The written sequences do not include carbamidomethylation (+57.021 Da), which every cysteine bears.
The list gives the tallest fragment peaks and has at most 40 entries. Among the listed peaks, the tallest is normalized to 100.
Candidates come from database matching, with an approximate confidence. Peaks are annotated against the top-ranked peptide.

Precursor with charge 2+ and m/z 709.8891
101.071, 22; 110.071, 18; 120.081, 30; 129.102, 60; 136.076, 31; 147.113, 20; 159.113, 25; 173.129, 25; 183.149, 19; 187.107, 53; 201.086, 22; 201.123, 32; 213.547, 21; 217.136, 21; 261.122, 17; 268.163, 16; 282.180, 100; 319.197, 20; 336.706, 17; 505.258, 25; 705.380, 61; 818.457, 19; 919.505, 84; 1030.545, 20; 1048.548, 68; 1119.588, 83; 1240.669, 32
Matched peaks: 147.113 -> y1+ +K, 319.197 -> y3+ +TA, 505.258 -> y5+ +AD, 705.380 -> y7+ +SL, 818.457 -> y8+ +L, 919.505 -> y9+ +T, 1048.548 -> y10+ +E, 1119.588 -> y11+ +A, 187.107 -> b2+ +VS, 129.102 -> y1-H2O+, 201.123 -> y2-NH3+, 1030.545 -> y10-H2O+, 282.180 -> b3-H2O+, 159.113 -> a2+, 201.086 -> int. AE
Best candidate: VSLAETLSLADTAK
Chance of being right: 99%
Next best: nothing close
Theoretical neutral mass: 1417.7664 Da; Bonds covered: 9 of 13; Source protein: MurR/RpiR family transcriptional regulator (NMQ05_16550, A0ACD4B563); Position in protein: 116-129; Observed mass: 1417.764 Da; Residues the ladder does not order: V1-S2, S8-L9, A10-D11, T12-A13

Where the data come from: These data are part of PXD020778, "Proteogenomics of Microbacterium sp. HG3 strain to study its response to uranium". The sample comes from Microbacterium sp. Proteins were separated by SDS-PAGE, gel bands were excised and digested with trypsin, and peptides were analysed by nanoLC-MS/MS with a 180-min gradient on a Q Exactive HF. Sample details: strain: HG3. The protease here was trypsin. Acquisition was done on Q Exactive HF.